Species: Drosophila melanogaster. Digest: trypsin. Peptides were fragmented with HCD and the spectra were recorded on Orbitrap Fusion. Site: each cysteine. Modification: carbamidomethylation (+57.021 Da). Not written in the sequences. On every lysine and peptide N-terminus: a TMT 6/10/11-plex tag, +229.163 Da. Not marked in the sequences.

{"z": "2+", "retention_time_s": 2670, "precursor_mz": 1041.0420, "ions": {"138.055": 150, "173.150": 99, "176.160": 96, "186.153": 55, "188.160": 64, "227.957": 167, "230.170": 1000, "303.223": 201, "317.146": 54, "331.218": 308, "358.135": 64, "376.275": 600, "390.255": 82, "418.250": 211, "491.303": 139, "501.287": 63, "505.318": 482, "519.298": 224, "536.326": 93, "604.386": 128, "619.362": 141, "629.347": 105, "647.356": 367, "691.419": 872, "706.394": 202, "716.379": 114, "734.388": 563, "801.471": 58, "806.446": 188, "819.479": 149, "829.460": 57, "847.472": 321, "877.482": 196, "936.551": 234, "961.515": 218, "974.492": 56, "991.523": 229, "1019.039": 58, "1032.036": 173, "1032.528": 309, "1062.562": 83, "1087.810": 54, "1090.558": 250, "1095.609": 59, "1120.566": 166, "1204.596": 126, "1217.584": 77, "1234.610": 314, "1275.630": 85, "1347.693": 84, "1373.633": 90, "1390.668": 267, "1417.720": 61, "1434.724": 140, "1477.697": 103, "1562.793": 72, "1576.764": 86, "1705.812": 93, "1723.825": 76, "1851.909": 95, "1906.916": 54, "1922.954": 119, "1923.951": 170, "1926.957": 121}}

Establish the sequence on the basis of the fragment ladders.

Since the precursor at m/z 1041.0420 has charge 2+, its neutral mass is 2080.069 Da.

From a start of water plus a proton (19.018), the y ions read from the C-terminal end:
y1 376.275: +357.257 = K(+229.16)
y2 505.318: +129.043 = E
y3 604.386: +99.068 = V
y4 691.419: +87.033 = S
y5 806.446: +115.027 = D
y6 877.482: +71.036 = A
y7 991.523: +114.041 = N
y8 1120.566: +129.043 = E
y9 1234.610: +114.044 = N
y10 1347.693: +113.083 = L/I
y11 1434.724: +87.031 = S
y12 1562.793: +128.069 = Q
MH+ exceeds the last y ion by 518.28, corresponding to a stretch of undetermined residues

Start at 1.007 (a proton) and follow the b series from the N-terminus:
b1 331.218: +330.211 = T with the terminal +229.16
b2 418.250: +87.032 = S
b3 519.298: +101.048 = T
b4 647.356: +128.058 = Q
b5 734.388: +87.032 = S
b6 847.472: +113.084 = L/I
b7 961.515: +114.043 = N
b8 1090.558: +129.043 = E
b9 1204.596: +114.038 = N
b10 1275.630: +71.034 = A
b11 1390.668: +115.038 = D
b12 1477.697: +87.029 = S
b13 1576.764: +99.067 = V
b14 1705.812: +129.048 = E
Going from the last b ion to the whole peptide (MH+ minus water): 357.25 = K(+229.16)

The assignment is TSTQSINENADSVEK, and calculation gives its mass as 2080.069 Da. The ladders do not distinguish L from I.

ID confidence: 0.99
Ions assigned: 230.17 -> tag ion, 303.22 -> a1, 317.15 -> internal STQ, 331.22 -> b1, 358.14 -> internal NEN, 376.28 -> y1, 390.26 -> a2, 418.25 -> b2, 491.30 -> a3, 501.29 -> b3-H2O, 505.32 -> y2, 519.30 -> b3, 604.39 -> y3, 619.36 -> a4, 629.35 -> b4-H2O, 647.36 -> b4, 691.42 -> y4, 706.39 -> a5, 716.38 -> b5-H2O, 734.39 -> b5, 806.45 -> y5, 819.48 -> a6, 829.46 -> b6-H2O, 847.47 -> b6, 877.48 -> y6, 961.52 -> b7, 974.49 -> y7-NH3, 991.52 -> y7, 1032.04 -> prec-H2O(2+), 1032.53 -> prec-NH3(2+), 1062.56 -> a8, 1090.56 -> b8, 1120.57 -> y8, 1204.60 -> b9, 1217.58 -> y9-NH3, 1234.61 -> y9, 1275.63 -> b10, 1347.69 -> y10, 1373.63 -> b11-NH3, 1390.67 -> b11, 1434.72 -> y11, 1477.70 -> b12, 1562.79 -> y12, 1576.76 -> b13, 1705.81 -> b14